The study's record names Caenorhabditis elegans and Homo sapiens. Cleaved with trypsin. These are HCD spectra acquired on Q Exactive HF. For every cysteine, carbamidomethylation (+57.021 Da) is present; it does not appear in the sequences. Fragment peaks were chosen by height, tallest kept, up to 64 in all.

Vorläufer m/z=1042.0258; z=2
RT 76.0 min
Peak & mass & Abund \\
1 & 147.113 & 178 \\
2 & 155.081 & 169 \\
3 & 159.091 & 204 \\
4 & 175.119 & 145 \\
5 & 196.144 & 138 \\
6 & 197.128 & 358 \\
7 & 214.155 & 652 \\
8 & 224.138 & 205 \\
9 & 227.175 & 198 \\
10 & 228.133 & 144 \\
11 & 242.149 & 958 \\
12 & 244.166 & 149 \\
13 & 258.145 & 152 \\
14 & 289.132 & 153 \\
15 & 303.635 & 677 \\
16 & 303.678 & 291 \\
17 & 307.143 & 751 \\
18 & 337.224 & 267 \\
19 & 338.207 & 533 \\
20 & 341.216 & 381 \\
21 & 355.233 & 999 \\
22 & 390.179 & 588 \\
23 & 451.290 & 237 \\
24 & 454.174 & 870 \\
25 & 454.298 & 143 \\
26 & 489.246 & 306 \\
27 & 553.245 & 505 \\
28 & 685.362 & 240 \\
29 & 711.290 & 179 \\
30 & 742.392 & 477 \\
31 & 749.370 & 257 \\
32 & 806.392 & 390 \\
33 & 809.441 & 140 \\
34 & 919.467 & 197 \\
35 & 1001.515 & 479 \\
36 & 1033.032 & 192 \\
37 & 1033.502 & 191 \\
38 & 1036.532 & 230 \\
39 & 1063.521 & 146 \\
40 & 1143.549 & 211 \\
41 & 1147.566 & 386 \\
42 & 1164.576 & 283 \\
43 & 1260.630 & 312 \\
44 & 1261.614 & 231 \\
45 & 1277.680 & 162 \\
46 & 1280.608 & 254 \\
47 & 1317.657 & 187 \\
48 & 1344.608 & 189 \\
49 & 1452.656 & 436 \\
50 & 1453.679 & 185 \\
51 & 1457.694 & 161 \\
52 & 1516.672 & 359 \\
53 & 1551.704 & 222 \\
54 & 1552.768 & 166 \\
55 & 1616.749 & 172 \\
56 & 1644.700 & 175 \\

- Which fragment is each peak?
  147.11 -> y1, 307.14 -> y2, 454.17 -> y3, 553.25 -> y4, 749.37 -> y6, 806.39 -> y7, 919.47 -> y8, 1344.61 -> y11, 1516.67 -> y13, 242.15 -> b2, 355.23 -> b3, 1036.53 -> b9, 1164.58 -> b10, 1277.68 -> b11, 289.13 -> y2-H2O, 390.18 -> y3-CH4SO, 489.25 -> y4-CH4SO, 742.39 -> y7-CH4SO, 224.14 -> b2-H2O, 337.22 -> b3-H2O, 338.21 -> b3-NH3, 451.29 -> b4-NH3, 1147.57 -> b10-NH3, 1260.63 -> b11-NH3, 1317.66 -> b12-NH3, 214.16 -> a2, 1033.03 -> precursor-H2O(2+), 1033.50 -> precursor-NH3(2+), 155.08 -> int GP, 197.13 -> int PV, 227.18 -> int LI

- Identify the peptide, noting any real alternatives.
  QLILVGDHCQLGPVVM(+15.99)CK - 99%

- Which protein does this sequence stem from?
  Regulator of nonsense transcripts 1 (UPF1, Q92900, Homo sapiens), residues 667 to 684.

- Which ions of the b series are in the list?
  b2, b3, b9, b10 and b11.